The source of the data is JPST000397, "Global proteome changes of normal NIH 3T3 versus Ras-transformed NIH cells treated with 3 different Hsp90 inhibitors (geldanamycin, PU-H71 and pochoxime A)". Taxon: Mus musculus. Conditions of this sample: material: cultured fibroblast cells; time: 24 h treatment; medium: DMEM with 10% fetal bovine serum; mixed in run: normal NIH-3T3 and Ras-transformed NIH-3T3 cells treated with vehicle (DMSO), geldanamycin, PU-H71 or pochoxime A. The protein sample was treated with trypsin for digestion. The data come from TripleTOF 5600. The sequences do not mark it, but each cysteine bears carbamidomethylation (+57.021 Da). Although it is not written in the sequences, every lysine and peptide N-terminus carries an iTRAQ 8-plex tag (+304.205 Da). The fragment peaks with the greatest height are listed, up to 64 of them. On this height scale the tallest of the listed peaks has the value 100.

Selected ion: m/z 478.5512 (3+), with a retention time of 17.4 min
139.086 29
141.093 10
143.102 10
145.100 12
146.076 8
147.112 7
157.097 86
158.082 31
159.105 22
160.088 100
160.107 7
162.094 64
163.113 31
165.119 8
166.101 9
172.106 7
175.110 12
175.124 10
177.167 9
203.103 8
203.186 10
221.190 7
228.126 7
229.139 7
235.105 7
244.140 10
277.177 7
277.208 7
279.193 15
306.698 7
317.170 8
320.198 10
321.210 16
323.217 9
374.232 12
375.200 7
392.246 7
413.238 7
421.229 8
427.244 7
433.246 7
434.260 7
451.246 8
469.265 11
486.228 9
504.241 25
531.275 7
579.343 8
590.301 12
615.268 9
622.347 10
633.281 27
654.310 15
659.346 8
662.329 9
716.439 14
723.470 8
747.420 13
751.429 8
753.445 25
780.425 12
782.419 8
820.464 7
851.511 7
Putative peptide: SM[Oxidation]DFEEAER
Match probability: 0.90
PTMs: oxidation on M2; Calculated mass: 1432.6447 Da; Explained intensity: 11%; Bond coverage: 5 of 8; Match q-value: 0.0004; Protein: Thioredoxin-like protein 1 (Txnl1, Q8CDN6); Location: 203-211; Order taken from the database: M2-D3, A7-R9
Peak identities: 375.200 (y3) | 392.246 (b1) | 486.228 (y4-H2O) | 504.241 (y4) | 615.268 (y5-H2O) | 633.281 (y5) | 654.310 (b3)